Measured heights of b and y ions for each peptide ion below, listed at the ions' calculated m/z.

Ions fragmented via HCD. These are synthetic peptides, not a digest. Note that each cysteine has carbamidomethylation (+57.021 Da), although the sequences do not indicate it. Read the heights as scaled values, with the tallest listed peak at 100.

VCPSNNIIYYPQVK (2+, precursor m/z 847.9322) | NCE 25
147.1128 <2> [y1] 246.1812 <2> [y2] 260.1064 <35> [b2] 471.2926 <31> [y4] 634.3559 <15> [y5] 672.2770 <2> [b6]
718.3826 <100> [y12^2] 785.3610 <5> [b7] 797.4192 <20> [y6] 798.3979 <20> [y13^2] 898.4451 <2> [b8] 910.5033 <27> [y7]
1023.5873 <6> [y8] 1061.5084 <2> [b9] 1137.6302 <4> [y9] 1224.5718 <2> [b10] 1251.6732 <4> [y10] 1338.7052 <3> [y11]
1435.7579 <36> [y12]

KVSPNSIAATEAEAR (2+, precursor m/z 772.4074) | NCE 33
175.1190 <22> [y1] 228.1707 <12> [b2] 246.1561 <30> [y2] 315.2027 <29> [b3] 446.2358 <14> [y4] 615.3097 <20> [y12^2]
658.8257 <12> [y13^2] 676.3260 <13> [y6] 708.3599 <5> [y14^2] 726.4145 <7> [b7] 747.3632 <32> [y7] 818.4003 <85> [y8]
931.4843 <25> [y9] 1018.5164 <18> [y10] 1098.5790 <6> [b11] 1132.5593 <18> [y11] 1229.6121 <100> [y12] 1298.6587 <10> [b13]
1316.6440 <57> [y13] 1415.7125 <18> [y14]

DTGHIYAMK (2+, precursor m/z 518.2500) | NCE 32
147.1128 <98> [y1] 217.0819 <17> [b2] 278.1533 <49> [y2] 344.1585 <1> [b6^2] 349.1904 <32> [y3] 379.6770 <4> [b7^2]
381.7020 <74> [y6^2] 410.2127 <100> [y7^2] 411.1623 <78> [b4] 460.7366 <81> [y8^2] 512.2537 <67> [y4] 524.2463 <51> [b5]
625.3378 <69> [y5] 687.3097 <36> [b6] 758.3468 <93> [b7] 762.3967 <21> [y6] 819.4182 <54> [y7] 889.3873 <21> [b8]
920.4658 <1> [y8]

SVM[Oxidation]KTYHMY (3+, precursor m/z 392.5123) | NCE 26
182.0812 <36> [y1] 187.1077 <20> [b2] 313.1216 <20> [y2] 334.1431 <3> [b3] 421.6969 <7> [y6^2] 432.2076 <11> [b7^2]
450.1806 <10> [y3] 495.2146 <100> [y7^2] 497.7279 <5> [b8^2] 544.7488 <29> [y8^2] 714.2916 <19> [y5] 842.3865 <12> [y6]
863.4080 <3> [b7]

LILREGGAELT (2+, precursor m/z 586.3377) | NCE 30
120.0655 <19> [y1] 227.1754 <11> [b2] 233.1496 <15> [y2] 340.2595 <1> [b3] 405.7452 <3> [b8^2] 470.2665 <14> [b9^2]
496.3606 <3> [b4] 526.8086 <2> [b10^2] 625.4032 <2> [b5] 682.4246 <2> [b6] 739.4461 <3> [b7] 810.4832 <18> [b8]
832.4159 <3> [y8] 939.5258 <100> [b9] 945.5000 <12> [y9] 1052.6099 <14> [b10] 1058.5841 <2> [y10]

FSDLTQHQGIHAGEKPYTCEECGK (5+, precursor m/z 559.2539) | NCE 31
147.1128 <39> [y1] 204.1343 <28> [y2] 235.1077 <39> [b2] 350.1347 <20> [b3] 364.1649 <54> [y3] 391.6440 <7> [y6^2]
493.2075 <26> [y4] 555.9047 <61> [y14^3] 564.2664 <11> [b5] 572.2259 <39> [y9^2] 612.6066 <15> [y16^3] 622.2501 <24> [y5]
636.2734 <46> [y10^2] 655.2927 <22> [y17^3] 668.3256 <15> [b12^2] 700.9791 <100> [y18^3] 724.3373 <11> [b19^3] 729.3054 <35> [y12^2]
743.6652 <13> [y19^3] 761.3577 <15> [b14^2] 764.8240 <76> [y13^2] 777.3478 <85> [y20^3] 782.2808 <46> [y6] 810.3657 <9> [b21^3]
815.0425 <13> [y21^3] 833.3534 <37> [y14^2] 853.3848 <9> [y22^3] 883.3284 <65> [y7] 918.4062 <22> [y16^2] 982.4355 <24> [y17^2]
1014.4639 <7> [b9] 1046.3917 <15> [y8] 1050.9650 <13> [y18^2] 1143.4446 <72> [y9] 1457.6035 <7> [y12]

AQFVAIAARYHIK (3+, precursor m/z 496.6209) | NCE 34
147.1128 <47> [y1] 200.1030 <92> [b2] 260.1969 <30> [y2] 347.1714 <11> [b3] 397.2558 <6> [y3] 429.7509 <9> [y7^2]
446.2398 <2> [b4] 486.2929 <26> [y8^2] 521.8115 <73> [y9^2] 560.3191 <5> [y4] 571.3456 <53> [y10^2] 644.8799 <100> [y11^2]
708.9092 <2> [y12^2] 716.4202 <7> [y5] 787.4573 <15> [y6] 858.4944 <42> [y7] 971.5785 <20> [y8] 1042.6156 <43> [y9]